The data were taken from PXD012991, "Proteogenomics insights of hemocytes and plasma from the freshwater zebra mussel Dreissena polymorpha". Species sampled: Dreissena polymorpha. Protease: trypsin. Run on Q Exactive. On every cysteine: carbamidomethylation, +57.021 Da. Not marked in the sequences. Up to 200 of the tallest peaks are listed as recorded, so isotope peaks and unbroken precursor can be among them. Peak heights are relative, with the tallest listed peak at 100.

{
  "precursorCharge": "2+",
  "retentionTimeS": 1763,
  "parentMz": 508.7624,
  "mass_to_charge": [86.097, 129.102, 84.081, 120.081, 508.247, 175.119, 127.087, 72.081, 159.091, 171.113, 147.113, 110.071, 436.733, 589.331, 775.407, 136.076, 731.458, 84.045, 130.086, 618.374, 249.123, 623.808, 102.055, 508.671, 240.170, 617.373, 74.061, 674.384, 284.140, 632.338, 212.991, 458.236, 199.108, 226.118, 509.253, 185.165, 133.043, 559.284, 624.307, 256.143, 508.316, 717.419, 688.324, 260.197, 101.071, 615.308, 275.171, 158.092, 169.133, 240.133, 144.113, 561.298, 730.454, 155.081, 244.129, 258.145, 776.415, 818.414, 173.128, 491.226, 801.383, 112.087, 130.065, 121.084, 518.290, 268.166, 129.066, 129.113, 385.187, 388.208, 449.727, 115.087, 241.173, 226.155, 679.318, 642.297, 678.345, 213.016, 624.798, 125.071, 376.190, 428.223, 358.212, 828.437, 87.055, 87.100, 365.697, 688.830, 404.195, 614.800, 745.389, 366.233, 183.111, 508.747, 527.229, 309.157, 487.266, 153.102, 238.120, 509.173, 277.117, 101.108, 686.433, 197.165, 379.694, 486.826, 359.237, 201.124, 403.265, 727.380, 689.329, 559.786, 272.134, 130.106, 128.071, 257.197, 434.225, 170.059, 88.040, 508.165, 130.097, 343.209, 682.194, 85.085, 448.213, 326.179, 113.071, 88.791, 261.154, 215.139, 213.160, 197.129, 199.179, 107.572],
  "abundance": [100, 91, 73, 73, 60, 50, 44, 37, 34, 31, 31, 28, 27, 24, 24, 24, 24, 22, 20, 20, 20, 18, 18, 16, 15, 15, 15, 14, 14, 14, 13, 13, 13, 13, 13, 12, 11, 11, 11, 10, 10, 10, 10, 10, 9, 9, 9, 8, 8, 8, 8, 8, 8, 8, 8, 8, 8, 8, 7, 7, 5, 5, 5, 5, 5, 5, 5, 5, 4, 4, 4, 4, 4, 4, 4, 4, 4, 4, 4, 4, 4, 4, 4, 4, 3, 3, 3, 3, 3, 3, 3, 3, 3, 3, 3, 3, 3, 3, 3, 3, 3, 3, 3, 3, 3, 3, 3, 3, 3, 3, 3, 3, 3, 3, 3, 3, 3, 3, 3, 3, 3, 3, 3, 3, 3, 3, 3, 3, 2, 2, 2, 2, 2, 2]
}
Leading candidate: TPWADK(carb)QK [0.60]
Measured neutral mass: 1015.510 Da
Annotated peaks:
* 147.113 = y1
* 275.171 = y2
* 561.298 = y4
* 632.338 = y5
* 818.414 = y6
* 458.236 = y7²⁺
* 199.108 = b2
* 385.187 = b3
* 129.102 = y1-H2O
* 130.086 = y1-NH3
* 258.145 = y2-NH3
* 615.308 = y5-NH3
* 801.383 = y6-NH3
* 449.727 = y7-NH3²⁺
* 74.061 = a1
* 171.113 = a2
* 84.045 = imm Q-NH3
* 84.081 = imm K-NH3
* 88.040 = imm D
* 101.071 = imm Q
* 101.108 = imm K
* 159.091 = imm W
* 85.085 = imm K-NH3 13C